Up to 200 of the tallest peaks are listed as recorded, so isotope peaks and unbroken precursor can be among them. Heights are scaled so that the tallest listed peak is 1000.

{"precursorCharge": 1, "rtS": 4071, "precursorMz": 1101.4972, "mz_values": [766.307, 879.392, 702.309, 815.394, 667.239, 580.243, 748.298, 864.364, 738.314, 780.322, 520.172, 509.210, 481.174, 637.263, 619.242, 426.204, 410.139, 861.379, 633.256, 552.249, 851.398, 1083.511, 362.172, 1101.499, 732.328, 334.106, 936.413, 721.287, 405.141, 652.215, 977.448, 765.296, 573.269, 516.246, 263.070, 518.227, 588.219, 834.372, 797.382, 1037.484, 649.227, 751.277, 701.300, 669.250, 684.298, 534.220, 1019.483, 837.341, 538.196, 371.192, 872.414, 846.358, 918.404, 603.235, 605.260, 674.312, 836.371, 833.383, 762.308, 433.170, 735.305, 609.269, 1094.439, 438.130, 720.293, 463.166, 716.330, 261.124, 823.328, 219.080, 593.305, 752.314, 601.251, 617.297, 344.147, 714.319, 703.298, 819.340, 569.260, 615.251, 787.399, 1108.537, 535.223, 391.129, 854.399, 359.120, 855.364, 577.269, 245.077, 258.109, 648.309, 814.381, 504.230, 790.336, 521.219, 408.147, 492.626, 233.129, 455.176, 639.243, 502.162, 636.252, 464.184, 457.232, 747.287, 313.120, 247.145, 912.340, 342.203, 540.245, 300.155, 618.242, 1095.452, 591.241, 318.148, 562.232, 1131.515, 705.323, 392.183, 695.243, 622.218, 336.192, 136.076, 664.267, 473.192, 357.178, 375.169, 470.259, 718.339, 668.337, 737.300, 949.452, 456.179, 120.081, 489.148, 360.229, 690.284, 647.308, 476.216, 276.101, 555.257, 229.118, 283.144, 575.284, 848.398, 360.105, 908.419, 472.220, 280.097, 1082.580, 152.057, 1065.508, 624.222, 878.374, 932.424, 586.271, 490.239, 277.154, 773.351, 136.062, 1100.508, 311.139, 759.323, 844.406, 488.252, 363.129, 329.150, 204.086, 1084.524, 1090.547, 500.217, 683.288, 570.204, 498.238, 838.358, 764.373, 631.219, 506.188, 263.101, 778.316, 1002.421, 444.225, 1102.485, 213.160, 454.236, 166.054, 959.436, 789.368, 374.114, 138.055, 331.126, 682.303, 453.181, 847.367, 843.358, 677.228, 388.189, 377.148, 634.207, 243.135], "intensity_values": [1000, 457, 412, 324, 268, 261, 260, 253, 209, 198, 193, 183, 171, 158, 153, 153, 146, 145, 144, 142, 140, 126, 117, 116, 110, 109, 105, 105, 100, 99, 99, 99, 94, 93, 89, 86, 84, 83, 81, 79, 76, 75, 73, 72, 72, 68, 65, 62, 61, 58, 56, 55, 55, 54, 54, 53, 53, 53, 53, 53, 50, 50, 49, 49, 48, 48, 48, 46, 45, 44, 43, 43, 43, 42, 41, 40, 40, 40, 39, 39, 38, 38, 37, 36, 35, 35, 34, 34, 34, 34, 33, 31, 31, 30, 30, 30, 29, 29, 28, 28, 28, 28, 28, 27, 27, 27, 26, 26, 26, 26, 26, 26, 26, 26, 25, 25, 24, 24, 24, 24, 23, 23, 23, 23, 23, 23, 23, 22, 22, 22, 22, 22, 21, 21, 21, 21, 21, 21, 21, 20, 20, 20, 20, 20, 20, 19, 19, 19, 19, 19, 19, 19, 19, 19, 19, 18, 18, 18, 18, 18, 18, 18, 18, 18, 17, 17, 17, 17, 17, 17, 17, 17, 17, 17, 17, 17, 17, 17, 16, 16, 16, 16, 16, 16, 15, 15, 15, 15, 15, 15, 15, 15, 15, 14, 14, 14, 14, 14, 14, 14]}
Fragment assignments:
ion	m/z
y3	336.192
y8	855.364
y9	1002.421
b2	247.145
b3	362.172
b4	509.210
b5	580.243
b6	637.263
b7	766.307
b8	879.392
b9	936.413
y6-H2O	575.284
y8-H2O	837.341
b5-CH4SO	516.246
b5-H2O	562.232
b6-CH4SO	573.269
b7-CH4SO	702.309
b7-H2O	748.298
b8-CH4SO	815.394
b8-H2O	861.379
b9-CH4SO	872.414
b9-H2O	918.404
a5	552.249
a6	609.269
a7	738.314
a8	851.398
a9	908.419
prec	1101.499
int(AGE)	258.109
int(M[Oxidation]AG)	276.101
int(GEI)	300.155
int(DM[Oxidation]A)	334.106
int(GEIG)	357.178
int(AGEI)	371.192
int(DM[Oxidation]AG)	391.129
int(M[Oxidation]AGE)	405.141
int(FDM[Oxidation])	410.139
int(FDM[Oxidation]A)	481.174
immonium F	120.081
Best hit: VFDM[Oxidation]AGEIGF, probability 0.99
Mods: oxidation on M4 | Elemental formula: C50H72N10O16S | Calculated mass: 1100.4848 Da | Explained intensity: 45% | Backbone bonds with an ion: 9 of 9 | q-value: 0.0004 | Protein match: Antizyme inhibitor 1 (AZIN1, O14977) | Observed mass: 1100.490 Da

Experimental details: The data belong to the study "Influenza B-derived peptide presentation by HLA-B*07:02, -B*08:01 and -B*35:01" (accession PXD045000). Sample: Homo sapiens. No protease step here; the peptides were measured undigested. Mass spectrometer: Q Exactive.